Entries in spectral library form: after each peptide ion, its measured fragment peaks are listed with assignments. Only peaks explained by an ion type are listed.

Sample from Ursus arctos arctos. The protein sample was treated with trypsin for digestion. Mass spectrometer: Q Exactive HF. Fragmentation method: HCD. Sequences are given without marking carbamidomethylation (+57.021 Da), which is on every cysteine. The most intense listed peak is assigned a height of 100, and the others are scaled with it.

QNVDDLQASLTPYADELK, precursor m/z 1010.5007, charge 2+
147.113 5 y1
225.099 9 b2-H2O
226.082 11 b2-NH3
243.109 20 b2
260.197 6 y2
324.166 6 b3-H2O
325.150 20 b3-NH3
330.129 9 int VDD
332.160 4 int PYA
342.177 11 b3
344.146 3 int DDL
371.229 5 y3-H2O
389.239 6 y3
439.193 8 b4-H2O
440.177 11 b4-NH3
447.188 12 int PYAD
457.202 4 b4
504.267 12 y4
554.221 16 b5-H2O
555.206 40 b5-NH3
572.230 6 b5
575.304 15 y5
576.228 13 int PYADE
667.306 6 b6-H2O
668.290 13 b6-NH3
685.316 7 b6
689.315 9 int PYADEL
738.367 5 y6
795.365 6 b7-H2O
796.353 4 b7-NH3
813.375 4 b7
817.411 6 y7-H2O
835.421 100 y7
866.403 4 b8-H2O
867.388 10 b8-NH3
936.469 37 y8
1001.493 10 p-H2O 2+
1049.551 17 y9
1118.573 3 y10-H2O
1136.585 44 y10
1167.566 5 b11-H2O
1189.607 5 y11-H2O
1207.623 50 y11
1317.673 5 y12-H2O
1318.657 21 y12-NH3
1335.682 17 y12
1448.764 11 y13
1563.792 7 y14
1678.819 13 y15
1777.884 4 y16
P(correct): 0.99

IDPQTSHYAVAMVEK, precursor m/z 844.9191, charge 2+
129.102 15 y1-H2O
130.087 12 y1-NH3
136.075 3 imm Y
147.113 20 y1
198.124 5 int PQ-CO
201.123 5 a2
226.119 24 int PQ
229.119 6 b2
258.145 21 y2-H2O
276.156 21 y2
309.157 4 int PQT-H2O
327.167 10 int PQT
375.224 13 y3
506.267 9 y4
524.270 3 y9 2+
551.260 6 int PQTSH
577.302 15 y5
592.291 3 b11 2+
618.312 7 y11 2+
673.827 8 y12-NH3 2+
676.372 7 y6
682.336 5 y12 2+
714.323 8 int PQTSHY
721.859 13 y13-H2O 2+
730.865 100 y13 2+
747.410 14 y7
779.370 6 b7
788.379 9 y14 2+
910.474 16 y8
942.440 5 b8
1013.471 7 b9
1047.531 14 y9
1112.534 7 b10
1134.563 19 y10
1183.574 11 b11
1235.611 25 y11
1314.613 15 b12
1413.681 4 b13
1460.715 5 y13
P(correct): 0.99

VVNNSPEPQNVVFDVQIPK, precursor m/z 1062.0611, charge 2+
147.113 11 y1
171.150 19 a2
199.145 19 b2
226.119 13 int PQ
226.156 14 y2-H2O
227.102 15 int PE
229.094 38 int NN
244.166 100 y2
298.114 14 int NNS-H2O
313.187 20 b3
316.125 35 int NNS
340.162 15 int PQN
357.250 16 y3
427.232 12 b4
439.232 28 int PQNV
452.214 13 int PEPQ
514.262 38 b5
538.301 16 int PQNVV
584.378 22 y5
665.325 21 int PEPQNV
692.388 28 y12 2+
699.409 16 y6
740.361 16 b7
846.473 30 y7
945.542 34 y8
1158.648 16 y10
1383.765 66 y12
1609.861 60 y14
P(correct): 0.99